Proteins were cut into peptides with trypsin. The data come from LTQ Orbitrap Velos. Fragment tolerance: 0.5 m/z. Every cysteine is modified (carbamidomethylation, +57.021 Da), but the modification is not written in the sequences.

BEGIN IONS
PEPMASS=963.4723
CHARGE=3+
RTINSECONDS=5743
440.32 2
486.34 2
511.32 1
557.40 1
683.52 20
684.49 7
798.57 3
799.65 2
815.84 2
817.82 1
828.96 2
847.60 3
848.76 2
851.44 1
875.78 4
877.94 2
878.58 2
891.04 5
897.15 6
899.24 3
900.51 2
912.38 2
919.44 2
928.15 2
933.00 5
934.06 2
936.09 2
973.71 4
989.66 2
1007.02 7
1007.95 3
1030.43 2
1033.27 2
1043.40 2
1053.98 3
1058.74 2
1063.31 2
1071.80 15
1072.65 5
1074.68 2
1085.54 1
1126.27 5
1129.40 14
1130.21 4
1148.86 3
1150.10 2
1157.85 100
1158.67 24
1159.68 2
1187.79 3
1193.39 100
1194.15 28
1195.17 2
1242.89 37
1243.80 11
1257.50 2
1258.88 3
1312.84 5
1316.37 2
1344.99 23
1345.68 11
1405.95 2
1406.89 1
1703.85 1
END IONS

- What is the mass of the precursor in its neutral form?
  Evaluating 3 × (m/z − 1.00728) gives 2887.395 Da.

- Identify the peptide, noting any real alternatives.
  TVGM[Oxidation]VAGDEESYEVFAEIFDPVIKAR (very high)

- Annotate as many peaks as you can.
  1157.85 (y20²⁺) | 1193.39 (y21²⁺) | 1242.89 (y22²⁺) | 1344.99 (y24²⁺) | 683.52 (y6) | 1071.80 (y18²⁺) | 1129.40 (y19²⁺) | 1007.02 (y17²⁺) | 684.49 (y6 13C) | 899.24 (y15²⁺) | 1258.88 (y11) | 798.57 (y7) | 1187.79 (y10) | 1058.74 (y9) | 1405.95 (y12) | 828.96 (y22³⁺) | 799.65 (y7 13C) | 1406.89 (y12 13C)

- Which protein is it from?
  Creatine kinase S-type, mitochondrial (CKMT2, P11009), residues 105 to 130.

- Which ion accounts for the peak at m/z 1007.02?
  Ion y17²⁺ is the peak at m/z 1007.02: the last 17 residues (ESYEVFAEIFDPVIKAR), charge 2+.

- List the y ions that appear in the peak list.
  y6, y7, y9, y10, y11, y12, y15, y17, y18, y19, y20, y21, y22 and y24.